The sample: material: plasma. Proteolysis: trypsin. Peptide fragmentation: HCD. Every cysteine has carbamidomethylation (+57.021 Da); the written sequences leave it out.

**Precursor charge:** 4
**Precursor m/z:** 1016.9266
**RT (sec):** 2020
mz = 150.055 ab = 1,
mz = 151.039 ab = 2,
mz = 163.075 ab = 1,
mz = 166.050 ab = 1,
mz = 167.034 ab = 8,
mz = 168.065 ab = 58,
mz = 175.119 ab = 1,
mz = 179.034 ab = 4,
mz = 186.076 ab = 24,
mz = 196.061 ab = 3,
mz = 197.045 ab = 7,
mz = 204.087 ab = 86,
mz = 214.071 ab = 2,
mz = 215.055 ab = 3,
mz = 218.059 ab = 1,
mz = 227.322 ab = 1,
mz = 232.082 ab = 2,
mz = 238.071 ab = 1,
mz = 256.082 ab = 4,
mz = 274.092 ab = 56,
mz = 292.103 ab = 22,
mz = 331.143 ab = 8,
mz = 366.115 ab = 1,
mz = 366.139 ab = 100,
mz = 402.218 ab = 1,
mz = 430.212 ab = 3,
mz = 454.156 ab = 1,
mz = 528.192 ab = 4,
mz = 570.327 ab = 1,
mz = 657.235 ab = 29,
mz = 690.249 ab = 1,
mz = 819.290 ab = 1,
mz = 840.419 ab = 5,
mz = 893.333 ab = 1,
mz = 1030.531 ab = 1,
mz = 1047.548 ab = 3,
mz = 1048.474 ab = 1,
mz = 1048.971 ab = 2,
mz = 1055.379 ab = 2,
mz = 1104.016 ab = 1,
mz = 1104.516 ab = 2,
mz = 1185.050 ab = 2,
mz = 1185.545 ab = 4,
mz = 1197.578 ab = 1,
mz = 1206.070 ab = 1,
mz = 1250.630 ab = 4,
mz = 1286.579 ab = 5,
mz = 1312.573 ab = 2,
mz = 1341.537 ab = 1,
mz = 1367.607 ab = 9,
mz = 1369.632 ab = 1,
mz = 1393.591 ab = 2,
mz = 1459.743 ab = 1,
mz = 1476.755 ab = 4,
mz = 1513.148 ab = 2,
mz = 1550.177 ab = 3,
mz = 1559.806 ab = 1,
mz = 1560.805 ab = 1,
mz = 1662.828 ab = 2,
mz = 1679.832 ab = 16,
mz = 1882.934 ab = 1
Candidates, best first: {"CGLVPVLAENYNK with an N-glycan of about 2588 Da, composition not settled": 0.90}
Neutral mass: 4063.677 Da
Fragment matches: {"1047.548": "y9", "218.059": "b2", "331.143": "b3", "430.212": "b4", "1030.531": "y9-NH3", "402.218": "a4", "168.065": "ox HexNAc-2H2O", "186.076": "ox HexNAc-H2O", "204.087": "ox HexNAc", "366.139": "ox HexHexNAc", "528.192": "ox Hex2HexNAc", "840.419": "Y1²⁺", "1104.016": "Y4²⁺", "1185.050": "Y5²⁺", "1476.755": "Y0", "1679.832": "Y1", "1882.934": "Y2", "1104.516": "Y4²⁺ iso1", "1185.545": "Y5²⁺ iso1"}